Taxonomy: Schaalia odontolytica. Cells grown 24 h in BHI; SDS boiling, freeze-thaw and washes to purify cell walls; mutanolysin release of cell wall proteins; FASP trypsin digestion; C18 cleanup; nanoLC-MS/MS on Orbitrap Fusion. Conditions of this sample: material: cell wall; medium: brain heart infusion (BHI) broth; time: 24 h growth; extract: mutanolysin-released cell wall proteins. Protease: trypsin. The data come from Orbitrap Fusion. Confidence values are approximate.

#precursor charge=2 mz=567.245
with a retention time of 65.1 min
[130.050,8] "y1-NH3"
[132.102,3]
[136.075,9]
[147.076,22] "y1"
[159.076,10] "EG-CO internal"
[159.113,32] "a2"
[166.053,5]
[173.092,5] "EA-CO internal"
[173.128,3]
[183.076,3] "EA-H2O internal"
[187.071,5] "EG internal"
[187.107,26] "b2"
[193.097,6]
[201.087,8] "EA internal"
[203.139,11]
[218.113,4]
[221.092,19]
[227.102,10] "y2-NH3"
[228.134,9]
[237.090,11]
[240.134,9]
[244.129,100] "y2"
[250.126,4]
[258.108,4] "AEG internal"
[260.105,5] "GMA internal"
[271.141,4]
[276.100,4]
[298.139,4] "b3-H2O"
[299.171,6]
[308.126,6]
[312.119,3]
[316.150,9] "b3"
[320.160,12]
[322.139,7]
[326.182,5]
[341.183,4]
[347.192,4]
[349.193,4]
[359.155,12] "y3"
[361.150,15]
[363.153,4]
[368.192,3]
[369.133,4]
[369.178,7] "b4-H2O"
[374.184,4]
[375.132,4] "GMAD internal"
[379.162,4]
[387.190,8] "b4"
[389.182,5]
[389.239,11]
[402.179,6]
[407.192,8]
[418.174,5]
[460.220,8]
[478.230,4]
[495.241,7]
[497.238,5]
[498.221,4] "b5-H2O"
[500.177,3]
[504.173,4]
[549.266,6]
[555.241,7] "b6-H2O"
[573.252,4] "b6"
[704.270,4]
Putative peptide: SVEAEGMADPQ (very high)
PTMs: none
Intensity explained: 53%
Cleavages seen: 7 of 10
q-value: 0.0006
Observed mass: 1132.475 Da
Order not fixed by the main ion series: S1-V2, E5-G6, M7-A8